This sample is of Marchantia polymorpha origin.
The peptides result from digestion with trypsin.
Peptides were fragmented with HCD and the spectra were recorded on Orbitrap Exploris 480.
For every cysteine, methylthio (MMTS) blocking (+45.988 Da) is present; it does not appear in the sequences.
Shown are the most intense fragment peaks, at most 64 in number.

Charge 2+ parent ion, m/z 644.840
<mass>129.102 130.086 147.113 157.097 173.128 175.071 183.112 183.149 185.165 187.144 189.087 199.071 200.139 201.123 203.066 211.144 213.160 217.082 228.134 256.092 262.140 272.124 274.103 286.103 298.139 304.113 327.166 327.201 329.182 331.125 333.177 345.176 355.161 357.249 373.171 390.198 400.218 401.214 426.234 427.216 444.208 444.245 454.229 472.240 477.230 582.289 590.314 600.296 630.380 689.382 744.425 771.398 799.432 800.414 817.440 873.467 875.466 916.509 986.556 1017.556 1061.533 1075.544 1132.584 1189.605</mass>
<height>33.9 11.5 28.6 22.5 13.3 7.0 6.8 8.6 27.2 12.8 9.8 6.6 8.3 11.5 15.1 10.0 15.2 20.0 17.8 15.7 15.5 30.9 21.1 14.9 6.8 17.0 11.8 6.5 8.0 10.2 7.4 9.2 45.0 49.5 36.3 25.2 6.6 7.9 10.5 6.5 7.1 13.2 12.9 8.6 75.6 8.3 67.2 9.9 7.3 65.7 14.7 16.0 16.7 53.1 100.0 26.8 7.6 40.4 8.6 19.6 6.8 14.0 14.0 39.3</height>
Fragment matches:
y1 147.11
y2 262.14
y3 333.18
y4 390.20
y5 477.23
y6 590.31
y7 689.38
y8 817.44
y9 916.51
y10 1017.56
y11 1132.58
y12 1189.61
b2 157.10
b3 272.12
b4 373.17
b5 472.24
b6 600.30
y1-NH3 130.09
y8-H2O 799.43
y8-NH3 800.41
y8-H2O²⁺ 400.22
b4-H2O 355.16
b5-H2O 454.23
b6-H2O 582.29
a2 129.10
a4 345.18
a5 444.25
int TV-CO 173.13
int TV-H2O 183.11
int VI-CO 185.17
int DT-CO 189.09
int DT-H2O 199.07
int VQ-CO 200.14
int TV 201.12
int VI 213.16
int DT 217.08
int VQ 228.13
int GDT-H2O 256.09
int GDT 274.10
int VQV 327.20
int TVQ 329.18
int SGAD 331.13
int DTVQ 444.21
Candidate: VGDTVQVISGADK, confident
Modifications: none; Formula: C54H93N15O21; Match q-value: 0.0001; Residues the ladder does not order: none
Probably co-isolated: SDTLENSSVPIK/2 at m/z 645.33, with b2 203.07, b3 304.11, y3 357.25, y6 630.38, y7 744.43, y8 873.47, y9 986.56